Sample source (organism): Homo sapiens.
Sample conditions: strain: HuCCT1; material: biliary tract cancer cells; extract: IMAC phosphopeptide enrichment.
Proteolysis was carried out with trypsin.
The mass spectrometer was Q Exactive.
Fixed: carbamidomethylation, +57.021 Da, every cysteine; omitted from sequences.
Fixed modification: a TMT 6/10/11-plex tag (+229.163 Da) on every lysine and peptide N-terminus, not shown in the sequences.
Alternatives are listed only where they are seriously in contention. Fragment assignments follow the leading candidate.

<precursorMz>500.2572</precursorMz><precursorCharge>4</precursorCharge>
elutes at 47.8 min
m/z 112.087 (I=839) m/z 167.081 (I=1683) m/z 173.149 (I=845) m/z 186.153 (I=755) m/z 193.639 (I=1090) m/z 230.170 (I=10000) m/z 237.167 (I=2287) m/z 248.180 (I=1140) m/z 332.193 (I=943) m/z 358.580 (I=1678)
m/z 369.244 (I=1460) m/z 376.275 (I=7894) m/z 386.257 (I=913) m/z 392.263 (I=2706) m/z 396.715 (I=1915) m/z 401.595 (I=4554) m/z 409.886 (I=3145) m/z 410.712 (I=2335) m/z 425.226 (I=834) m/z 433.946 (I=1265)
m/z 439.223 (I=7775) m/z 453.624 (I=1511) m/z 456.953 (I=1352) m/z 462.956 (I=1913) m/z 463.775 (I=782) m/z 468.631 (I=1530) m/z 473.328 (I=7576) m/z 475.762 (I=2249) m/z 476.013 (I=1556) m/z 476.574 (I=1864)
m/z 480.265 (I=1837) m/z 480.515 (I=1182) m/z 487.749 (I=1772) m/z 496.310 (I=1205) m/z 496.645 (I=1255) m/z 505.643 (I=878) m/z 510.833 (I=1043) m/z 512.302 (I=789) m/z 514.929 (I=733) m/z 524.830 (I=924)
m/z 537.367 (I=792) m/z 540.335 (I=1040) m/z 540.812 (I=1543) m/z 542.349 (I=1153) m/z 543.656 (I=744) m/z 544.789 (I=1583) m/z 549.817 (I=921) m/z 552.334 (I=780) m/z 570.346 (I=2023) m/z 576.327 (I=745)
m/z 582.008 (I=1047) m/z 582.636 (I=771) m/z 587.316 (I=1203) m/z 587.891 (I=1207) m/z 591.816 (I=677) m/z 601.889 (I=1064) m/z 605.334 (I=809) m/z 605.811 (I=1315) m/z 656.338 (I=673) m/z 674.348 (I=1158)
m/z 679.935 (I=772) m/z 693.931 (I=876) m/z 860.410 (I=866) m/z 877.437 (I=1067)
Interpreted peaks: 376.275 is y1 | 473.328 is y2 | 237.167 is y2(2+) | 193.639 is b1(2+) | 410.712 is b5(2+) | 877.437 is b6 | 439.223 is b6(2+) | 487.749 is b7(2+) | 409.886 is b9(3+) | 542.349 is y3-H3PO4 | 463.775 is y6-H3PO4(2+) | 512.302 is y7-H3PO4(2+) | 540.812 is y8-H3PO4(2+) | 587.316 is b3-NH3 | 674.348 is b4-NH3 | 860.410 is b6-NH3 | 605.811 is b9-NH3(2+) | 475.762 is parent-H3PO4(4+) | 112.087 is immonium R-NH3 | 230.170 is tag ion | 476.013 is parent-H3PO4(4+)+i
Potential peptides:
* RMSSEGPPRMS(+79.97)PK (confident)
Molecular formula: C75[13C]8H143N22[15N]2O26PS2 | Calculated mass: 1996.9993 Da | Precursor error: +0.2 ppm | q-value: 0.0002 | Protein: Ataxin-2 (ATXN2, Q99700) | Stretches of unproven order: M2-E5, P8-R9, M10-S11